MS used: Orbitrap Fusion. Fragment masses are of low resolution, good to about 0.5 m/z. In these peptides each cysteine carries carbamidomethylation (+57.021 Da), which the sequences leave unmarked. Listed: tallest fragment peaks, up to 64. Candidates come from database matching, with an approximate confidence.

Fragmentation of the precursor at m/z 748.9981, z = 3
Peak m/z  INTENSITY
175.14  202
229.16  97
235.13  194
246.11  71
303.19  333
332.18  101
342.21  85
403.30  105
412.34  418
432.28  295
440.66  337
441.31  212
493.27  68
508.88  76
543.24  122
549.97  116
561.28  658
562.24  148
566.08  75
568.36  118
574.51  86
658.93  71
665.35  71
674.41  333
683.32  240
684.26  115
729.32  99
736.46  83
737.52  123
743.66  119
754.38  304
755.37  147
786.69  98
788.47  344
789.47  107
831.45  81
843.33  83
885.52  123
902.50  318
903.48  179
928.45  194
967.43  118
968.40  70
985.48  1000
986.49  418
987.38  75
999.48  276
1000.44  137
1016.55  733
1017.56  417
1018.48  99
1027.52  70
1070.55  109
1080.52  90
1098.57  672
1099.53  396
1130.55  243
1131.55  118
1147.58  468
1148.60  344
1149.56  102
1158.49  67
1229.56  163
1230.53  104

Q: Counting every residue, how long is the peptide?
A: 19 amino acid residues.

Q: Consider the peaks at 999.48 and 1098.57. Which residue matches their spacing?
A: Between the peaks lies a gap of 99.09, matching valine (V), for which the residue mass is 99.07.

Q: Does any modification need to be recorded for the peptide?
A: Yes, namely oxidation on M5, oxidation on M14 and phosphorylation on S16.

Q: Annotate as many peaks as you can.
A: [(175.14, "y1+ +R"), (403.30, "y3+ +DI"), (1147.58, "y9+"), (574.51, "y9++"), (737.52, "y12++ +VKV"), (999.48, "b9+"), (1098.57, "b10+ +V"), (549.97, "b10++"), (683.32, "y5-H2O+"), (754.38, "b7-H2O+"), (1080.52, "b10-H2O+"), (755.37, "b7-H2O+ isotope"), (1000.44, "b9+ isotope"), (1099.53, "b10+ isotope"), (1148.60, "y9+ isotope")]

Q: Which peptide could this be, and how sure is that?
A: NIDPM[Oxidation]GQVKVQGNM[Oxidation]MS[Phospho]DIR (0.85); alternatively NIDPM[Oxidation]GQVKVQGNMM[Oxidation]S[Phospho]DIR (0.15)
The peaks do not settle the modification site.

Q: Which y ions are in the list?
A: y1, y3, y9 and y12.